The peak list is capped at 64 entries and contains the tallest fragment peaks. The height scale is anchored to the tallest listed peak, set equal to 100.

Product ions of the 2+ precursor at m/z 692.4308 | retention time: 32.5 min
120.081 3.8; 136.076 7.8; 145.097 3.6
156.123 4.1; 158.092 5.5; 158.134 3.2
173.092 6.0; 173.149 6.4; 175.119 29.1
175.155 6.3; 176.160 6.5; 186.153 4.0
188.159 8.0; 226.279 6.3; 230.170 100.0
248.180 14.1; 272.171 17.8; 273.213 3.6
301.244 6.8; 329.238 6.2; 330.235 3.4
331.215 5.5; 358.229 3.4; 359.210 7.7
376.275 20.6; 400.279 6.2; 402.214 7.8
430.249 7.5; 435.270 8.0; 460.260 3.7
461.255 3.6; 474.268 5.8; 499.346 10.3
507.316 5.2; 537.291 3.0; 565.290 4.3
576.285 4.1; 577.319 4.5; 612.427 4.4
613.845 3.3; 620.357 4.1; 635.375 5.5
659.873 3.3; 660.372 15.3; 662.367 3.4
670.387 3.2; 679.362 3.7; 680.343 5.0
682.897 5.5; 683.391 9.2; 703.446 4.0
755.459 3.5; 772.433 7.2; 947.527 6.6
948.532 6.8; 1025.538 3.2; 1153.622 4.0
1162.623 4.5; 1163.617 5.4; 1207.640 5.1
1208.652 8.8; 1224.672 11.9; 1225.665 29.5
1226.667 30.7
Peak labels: 230.170 = whole tag; 376.275 = y1; 499.346 = b3; 772.433 = y4; 301.244 = a1; 400.279 = b2; 329.238 = b1; 635.375 = y3; 507.316 = y2; 612.427 = b4
Best match: [+229.1629]-VAVIHQMK[+229.1629] (good, 90%)
Molecular formula: C57[13C]8H112N14[15N]2O14S
Precursor error: -0.2 ppm
Explained intensity: 31%
Bonds covered: 7 of 7
Protein match: Elongation factor-like GTPase 1 (EFL1, Q7Z2Z2)
Position in protein: 715-722
Protein's organism: Homo sapiens
Order not fixed by the main ion series: none

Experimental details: Organism: Homo sapiens. Experimental condition: strain: SaOS-2; material: osteosarcoma cells; tmt mix: MST4 overexpression and empty vector control, three replicates each. Proteins were subjected to digestion with trypsin. MS/MS on Orbitrap Fusion, fragmentation by HCD.